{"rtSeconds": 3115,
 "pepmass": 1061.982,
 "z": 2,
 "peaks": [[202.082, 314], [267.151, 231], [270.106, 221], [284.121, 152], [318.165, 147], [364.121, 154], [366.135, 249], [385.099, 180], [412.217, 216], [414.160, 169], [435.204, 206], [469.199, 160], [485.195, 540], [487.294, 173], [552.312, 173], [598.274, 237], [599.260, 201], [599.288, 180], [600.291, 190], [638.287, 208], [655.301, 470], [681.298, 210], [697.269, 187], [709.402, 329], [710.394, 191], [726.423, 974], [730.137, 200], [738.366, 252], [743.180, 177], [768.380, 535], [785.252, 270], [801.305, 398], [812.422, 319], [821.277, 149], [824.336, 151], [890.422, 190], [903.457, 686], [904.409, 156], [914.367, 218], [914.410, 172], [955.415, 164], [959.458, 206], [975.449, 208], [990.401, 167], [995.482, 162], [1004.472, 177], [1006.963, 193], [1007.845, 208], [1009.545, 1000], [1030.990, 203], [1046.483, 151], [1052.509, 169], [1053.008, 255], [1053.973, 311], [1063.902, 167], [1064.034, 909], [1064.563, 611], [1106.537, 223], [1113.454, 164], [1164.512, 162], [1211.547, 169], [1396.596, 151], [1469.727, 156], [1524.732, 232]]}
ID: not identified

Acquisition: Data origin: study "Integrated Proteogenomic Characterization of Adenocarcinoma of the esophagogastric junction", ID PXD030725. The sample was prepared from Homo sapiens. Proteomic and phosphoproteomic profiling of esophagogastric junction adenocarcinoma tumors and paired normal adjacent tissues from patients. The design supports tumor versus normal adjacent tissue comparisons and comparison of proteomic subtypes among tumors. Sample details: material: esophagogastric junction tissue. Digestion was done with trypsin. Measurements were performed with autoflex as the instrument.